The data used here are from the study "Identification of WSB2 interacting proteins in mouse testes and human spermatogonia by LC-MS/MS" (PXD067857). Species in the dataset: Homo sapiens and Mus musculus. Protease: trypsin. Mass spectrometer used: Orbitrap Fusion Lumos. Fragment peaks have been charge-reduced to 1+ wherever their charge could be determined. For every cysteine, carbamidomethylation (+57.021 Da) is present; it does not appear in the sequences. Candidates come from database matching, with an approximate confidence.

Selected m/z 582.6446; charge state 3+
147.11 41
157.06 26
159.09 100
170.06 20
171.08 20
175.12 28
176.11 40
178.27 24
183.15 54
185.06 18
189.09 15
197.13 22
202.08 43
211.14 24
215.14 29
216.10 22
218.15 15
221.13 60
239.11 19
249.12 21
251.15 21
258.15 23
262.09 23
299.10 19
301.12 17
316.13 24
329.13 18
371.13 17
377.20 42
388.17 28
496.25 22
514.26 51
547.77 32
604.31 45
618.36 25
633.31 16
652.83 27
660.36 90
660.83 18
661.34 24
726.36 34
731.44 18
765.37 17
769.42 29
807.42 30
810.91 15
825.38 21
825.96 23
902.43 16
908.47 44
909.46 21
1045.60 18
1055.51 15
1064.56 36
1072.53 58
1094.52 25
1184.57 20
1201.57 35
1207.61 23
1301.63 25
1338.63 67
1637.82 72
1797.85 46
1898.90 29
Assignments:
m/z 175.12: y1
m/z 618.36: y5
m/z 731.44: y6
m/z 1045.60: y9
m/z 215.14: a2
Sequence: ELCNALADKISLKDR, probability 90%
Formula: C73H128N22O25S | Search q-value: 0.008 | Stretches of unproven order: E1-L6, A7-K9, S11-D14